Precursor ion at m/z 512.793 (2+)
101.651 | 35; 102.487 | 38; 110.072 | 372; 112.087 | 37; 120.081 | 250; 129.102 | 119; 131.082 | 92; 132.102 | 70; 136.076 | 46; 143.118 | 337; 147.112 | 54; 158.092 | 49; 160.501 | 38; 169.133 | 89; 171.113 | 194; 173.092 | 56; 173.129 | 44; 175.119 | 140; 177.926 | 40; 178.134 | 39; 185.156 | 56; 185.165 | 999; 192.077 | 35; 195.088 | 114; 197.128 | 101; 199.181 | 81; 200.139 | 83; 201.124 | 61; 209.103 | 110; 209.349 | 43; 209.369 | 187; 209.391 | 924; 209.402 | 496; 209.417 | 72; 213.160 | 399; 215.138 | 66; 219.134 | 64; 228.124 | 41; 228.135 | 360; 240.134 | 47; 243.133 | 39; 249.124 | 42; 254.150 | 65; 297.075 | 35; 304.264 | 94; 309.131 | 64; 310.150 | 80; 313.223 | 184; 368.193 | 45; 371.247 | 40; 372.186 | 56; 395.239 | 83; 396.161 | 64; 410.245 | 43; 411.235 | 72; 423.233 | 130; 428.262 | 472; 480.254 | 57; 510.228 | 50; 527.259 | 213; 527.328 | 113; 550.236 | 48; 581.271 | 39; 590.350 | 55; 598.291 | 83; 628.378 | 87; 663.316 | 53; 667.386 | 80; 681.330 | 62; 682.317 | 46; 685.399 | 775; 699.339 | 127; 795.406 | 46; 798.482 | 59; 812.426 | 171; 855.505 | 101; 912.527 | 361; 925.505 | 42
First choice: VLITAHGNSL [0.99]
Intensity explained: 30% | Bond coverage: 7 of 9 | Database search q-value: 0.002 | Residues whose order the peaks leave open: H6-N8
Annotated peaks: 110.07 = imm H, 132.10 = y1, 185.17 = a2, 201.12 = y2-H2O, 213.16 = b2, 219.13 = y2, 309.13 = int HGN, 310.15 = int TAH, 372.19 = y4-H2O, 396.16 = int HGNS, 423.23 = int ITAH, 510.23 = y5-NH3, 527.26 = y5, 581.27 = y6-NH3, 598.29 = y6, 681.33 = y7-H2O, 682.32 = y7-NH3, 699.34 = y7, 795.41 = y8-NH3, 812.43 = y8, 925.51 = y9

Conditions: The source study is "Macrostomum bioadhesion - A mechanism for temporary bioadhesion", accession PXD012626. The sample was sourced from Macrostomum lignano. The sample was digested using trypsin. The mass spectrometer used was Q Exactive, with HCD as the fragmentation method.